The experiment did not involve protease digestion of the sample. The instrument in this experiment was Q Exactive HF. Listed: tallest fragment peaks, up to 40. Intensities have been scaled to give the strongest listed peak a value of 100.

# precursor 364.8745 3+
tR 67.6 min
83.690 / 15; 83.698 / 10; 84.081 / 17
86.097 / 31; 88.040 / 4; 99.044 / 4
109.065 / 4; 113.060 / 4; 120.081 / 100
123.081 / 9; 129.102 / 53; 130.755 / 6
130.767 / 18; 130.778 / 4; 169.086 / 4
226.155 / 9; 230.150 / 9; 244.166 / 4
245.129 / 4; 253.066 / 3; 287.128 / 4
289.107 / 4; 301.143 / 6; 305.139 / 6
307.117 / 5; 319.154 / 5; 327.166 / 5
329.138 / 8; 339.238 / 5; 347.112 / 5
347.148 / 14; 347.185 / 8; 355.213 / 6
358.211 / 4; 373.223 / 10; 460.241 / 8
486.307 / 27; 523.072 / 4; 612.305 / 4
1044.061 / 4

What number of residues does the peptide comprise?
9 residues.

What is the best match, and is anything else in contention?
KPFLFDTKP (confidence 0.99)

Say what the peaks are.
84.081 -> immonium K-NH3; 86.097 -> immonium L/I; 88.040 -> immonium D; 120.081 -> immonium F; 226.155 -> b2; 230.150 -> internal TK; 244.166 -> y2; 245.129 -> internal PF; 355.213 -> b3-H2O; 358.211 -> internal PFL; 373.223 -> b3; 460.241 -> y4; 486.307 -> b4

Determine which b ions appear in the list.
b2, b3 and b4.

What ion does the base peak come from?
m/z 120.081 is labelled immonium F, which refers to the immonium ion of phenylalanine.